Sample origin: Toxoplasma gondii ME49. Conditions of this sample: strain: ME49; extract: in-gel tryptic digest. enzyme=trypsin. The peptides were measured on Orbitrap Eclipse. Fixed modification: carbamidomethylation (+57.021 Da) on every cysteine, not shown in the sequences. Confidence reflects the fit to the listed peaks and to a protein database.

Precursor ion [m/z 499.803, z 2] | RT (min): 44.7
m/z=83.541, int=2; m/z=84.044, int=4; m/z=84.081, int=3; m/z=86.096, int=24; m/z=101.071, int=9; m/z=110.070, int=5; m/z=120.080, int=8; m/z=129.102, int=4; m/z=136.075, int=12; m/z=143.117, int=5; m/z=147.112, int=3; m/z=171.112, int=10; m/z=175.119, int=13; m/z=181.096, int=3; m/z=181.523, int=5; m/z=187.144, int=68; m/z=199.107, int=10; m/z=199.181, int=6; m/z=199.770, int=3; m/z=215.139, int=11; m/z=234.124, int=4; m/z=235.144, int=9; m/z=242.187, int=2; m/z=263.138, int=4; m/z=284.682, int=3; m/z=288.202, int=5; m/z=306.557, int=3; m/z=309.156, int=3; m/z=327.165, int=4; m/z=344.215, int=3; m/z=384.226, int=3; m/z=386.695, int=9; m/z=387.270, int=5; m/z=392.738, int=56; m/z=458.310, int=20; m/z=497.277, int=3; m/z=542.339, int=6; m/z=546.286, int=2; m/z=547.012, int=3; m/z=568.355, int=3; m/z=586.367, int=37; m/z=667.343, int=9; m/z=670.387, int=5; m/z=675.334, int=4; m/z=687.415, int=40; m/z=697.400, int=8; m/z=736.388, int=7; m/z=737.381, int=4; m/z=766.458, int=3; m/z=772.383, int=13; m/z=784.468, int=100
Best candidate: TLPTQAVLR, 99%
Formula: C44H79N13O13
Monoisotopic mass: 997.5920 Da
Intensity explained: 75%
Backbone bonds with an ion: 7 of 8
From protein: Uncharacterized protein (TGME49_224000, S8GEQ4)
Species: Toxoplasma gondii
Order not fixed by the main ion series: T1-L2
Annotated peaks: {"y1": 175.119, "y2": 288.202, "y3": 387.270, "y4": 458.310, "y5": 586.367, "y6": 687.415, "y6++": 344.215, "y7": 784.468, "y7++": 392.738, "b2": 215.139, "y6-NH3": 670.387, "y7-H2O": 766.458, "y7-NH3++": 384.226, "a2": 187.144, "int(AV-CO)": 143.117, "int(AV)": 171.112, "int(PT-H2O)": 181.096, "int(PT)": 199.107, "int(PTQ-H2O)": 309.156, "int(PTQ)": 327.165, "imm(Q-NH3)": 84.044, "imm(L/I)": 86.096, "imm(Q)": 101.071}